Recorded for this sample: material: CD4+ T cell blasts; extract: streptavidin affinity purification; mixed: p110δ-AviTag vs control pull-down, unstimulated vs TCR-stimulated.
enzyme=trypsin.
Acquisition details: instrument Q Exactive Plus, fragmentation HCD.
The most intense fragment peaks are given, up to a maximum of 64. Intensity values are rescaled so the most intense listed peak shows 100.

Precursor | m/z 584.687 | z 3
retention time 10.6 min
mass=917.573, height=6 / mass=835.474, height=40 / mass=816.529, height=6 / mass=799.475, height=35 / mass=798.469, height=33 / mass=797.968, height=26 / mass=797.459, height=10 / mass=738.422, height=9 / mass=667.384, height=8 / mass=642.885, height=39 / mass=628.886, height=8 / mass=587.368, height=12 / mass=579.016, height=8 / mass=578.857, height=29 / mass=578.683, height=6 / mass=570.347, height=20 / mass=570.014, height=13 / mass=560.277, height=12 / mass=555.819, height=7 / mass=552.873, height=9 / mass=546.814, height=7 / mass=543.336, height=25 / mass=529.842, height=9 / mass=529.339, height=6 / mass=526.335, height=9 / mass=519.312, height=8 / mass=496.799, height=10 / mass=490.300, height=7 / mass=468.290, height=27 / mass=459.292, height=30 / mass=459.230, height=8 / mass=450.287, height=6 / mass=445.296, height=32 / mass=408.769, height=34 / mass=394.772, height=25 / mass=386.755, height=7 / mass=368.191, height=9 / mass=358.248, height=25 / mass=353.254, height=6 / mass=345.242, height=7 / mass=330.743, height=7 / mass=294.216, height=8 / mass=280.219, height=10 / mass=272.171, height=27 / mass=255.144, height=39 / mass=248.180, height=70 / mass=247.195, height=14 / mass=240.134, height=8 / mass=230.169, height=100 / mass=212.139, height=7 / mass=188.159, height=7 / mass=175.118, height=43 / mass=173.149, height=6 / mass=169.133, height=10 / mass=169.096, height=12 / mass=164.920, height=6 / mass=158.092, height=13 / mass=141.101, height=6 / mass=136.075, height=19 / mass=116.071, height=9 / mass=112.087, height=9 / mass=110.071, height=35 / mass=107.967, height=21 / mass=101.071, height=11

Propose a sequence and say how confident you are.
(tmt)-K(tmt)TQTPAAQPVPR, confident, 99%

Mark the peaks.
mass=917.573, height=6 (b4+) / mass=835.474, height=40 (y8+) / mass=816.529, height=6 (b3+) / mass=799.475, height=35 (unassigned) / mass=798.469, height=33 (unassigned) / mass=797.968, height=26 (unassigned) / mass=797.459, height=10 (unassigned) / mass=738.422, height=9 (y7+) / mass=667.384, height=8 (y6+) / mass=642.885, height=39 (b8++) / mass=628.886, height=8 (unassigned) / mass=587.368, height=12 (unassigned) / mass=579.016, height=8 (precursor-NH3+++) / mass=578.857, height=29 (b7++) / mass=578.683, height=6 (precursor-H2O+++) / mass=570.347, height=20 (b7-NH3++) / mass=570.014, height=13 (unassigned) / mass=560.277, height=12 (unassigned) / mass=555.819, height=7 (unassigned) / mass=552.873, height=9 (unassigned) / mass=546.814, height=7 (unassigned) / mass=543.336, height=25 (b6++) / mass=529.842, height=9 (unassigned) / mass=529.339, height=6 (unassigned) / mass=526.335, height=9 (unassigned) / mass=519.312, height=8 (unassigned) / mass=496.799, height=10 (unassigned) / mass=490.300, height=7 (unassigned) / mass=468.290, height=27 (y4+) / mass=459.292, height=30 (b4++) / mass=459.230, height=8 (unassigned) / mass=450.287, height=6 (b4-H2O++) / mass=445.296, height=32 (unassigned) / mass=408.769, height=34 (b3++) / mass=394.772, height=25 (unassigned) / mass=386.755, height=7 (unassigned) / mass=368.191, height=9 (int PAAQ) / mass=358.248, height=25 (unassigned) / mass=353.254, height=6 (unassigned) / mass=345.242, height=7 (unassigned) / mass=330.743, height=7 (unassigned) / mass=294.216, height=8 (b1++) / mass=280.219, height=10 (unassigned) / mass=272.171, height=27 (y2+) / mass=255.144, height=39 (y2-NH3+) / mass=248.180, height=70 (unassigned) / mass=247.195, height=14 (unassigned) / mass=240.134, height=8 (int PAA) / mass=230.169, height=100 (cleaved tag) / mass=212.139, height=7 (unassigned) / mass=188.159, height=7 (unassigned) / mass=175.118, height=43 (y1+) / mass=173.149, height=6 (unassigned) / mass=169.133, height=10 (unassigned) / mass=169.096, height=12 (unassigned) / mass=164.920, height=6 (unassigned) / mass=158.092, height=13 (y1-NH3+) / mass=141.101, height=6 (unassigned) / mass=136.075, height=19 (unassigned) / mass=116.071, height=9 (unassigned) / mass=112.087, height=9 (immonium R-NH3) / mass=110.071, height=35 (unassigned) / mass=107.967, height=21 (unassigned) / mass=101.071, height=11 (immonium Q)

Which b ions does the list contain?
b1, b3, b4, b6, b7 and b8.

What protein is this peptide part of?
Parafibromin (Cdc73, Q8JZM7), residues 331 to 342.

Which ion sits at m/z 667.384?
m/z: 667.384 | Ion: y6+ | Description: the last 6 residues (AQPVPR), charge 1+